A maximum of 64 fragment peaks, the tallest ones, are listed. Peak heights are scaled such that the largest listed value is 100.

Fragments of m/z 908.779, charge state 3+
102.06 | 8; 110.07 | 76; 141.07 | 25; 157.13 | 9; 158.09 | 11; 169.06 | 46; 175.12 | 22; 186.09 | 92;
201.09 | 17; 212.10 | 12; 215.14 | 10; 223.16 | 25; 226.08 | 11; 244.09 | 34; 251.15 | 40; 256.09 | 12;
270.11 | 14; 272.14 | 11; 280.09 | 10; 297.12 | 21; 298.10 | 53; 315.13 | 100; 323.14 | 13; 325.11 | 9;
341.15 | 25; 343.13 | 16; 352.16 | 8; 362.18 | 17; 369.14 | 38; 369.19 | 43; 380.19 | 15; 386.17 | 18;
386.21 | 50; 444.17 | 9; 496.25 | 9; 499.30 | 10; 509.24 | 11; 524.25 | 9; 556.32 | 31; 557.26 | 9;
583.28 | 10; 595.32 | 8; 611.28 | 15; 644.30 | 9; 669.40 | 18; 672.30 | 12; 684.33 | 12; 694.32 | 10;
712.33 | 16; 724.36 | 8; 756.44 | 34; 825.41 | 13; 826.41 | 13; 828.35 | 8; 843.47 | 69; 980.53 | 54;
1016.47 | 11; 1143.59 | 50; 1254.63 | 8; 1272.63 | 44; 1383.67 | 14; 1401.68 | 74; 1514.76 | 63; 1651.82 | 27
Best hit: ANEALTSGSELHLEEYHSSLGLPNR (confidence 99%)
Mods: none
Elemental formula: C116H182N34O42
Intensity explained: 81%
Source protein: Hemocyanin subunit 2 (A0A0U1ZZD3)
Taxon: Scylla paramamosain
Precursor neutral mass: 2723.315 Da
Matched peaks: 315.13 is b3, 186.09 is b2, 110.07 is H immonium, 1401.68 is y12, 843.47 is y8, 1514.76 is y13, 980.53 is y9, 298.10 is b3-NH3, 386.21 is y3, 1143.59 is y10, 169.06 is b2-NH3, 1272.63 is y11, 369.19 is y3-NH3, 251.15 is internal LH, 369.14 is b4-NH3, 756.44 is y7, 244.09 is internal NE, 556.32 is y5, 1651.82 is y14, 223.16 is internal LH-CO, 175.12 is y1, 297.12 is b3-H2O, 669.40 is y6, 386.17 is b4, 201.09 is internal EA, 362.18 is internal ELH-H2O, 380.19 is internal ELH, 1383.67 is y12-H2O, 826.41 is y14++, 212.10 is internal PN, 226.08 is internal NE-H2O, 158.09 is a2, 272.14 is y2-NH3, 509.24 is internal HLEE, 499.30 is y4, 215.14 is internal LT, 102.06 is E immonium, 1254.63 is y11-H2O

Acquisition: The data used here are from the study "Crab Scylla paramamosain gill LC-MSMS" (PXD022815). Sample species: Scylla paramamosain. Enzyme: trypsin. Which instrument and fragmentation? Orbitrap Fusion Lumos and HCD.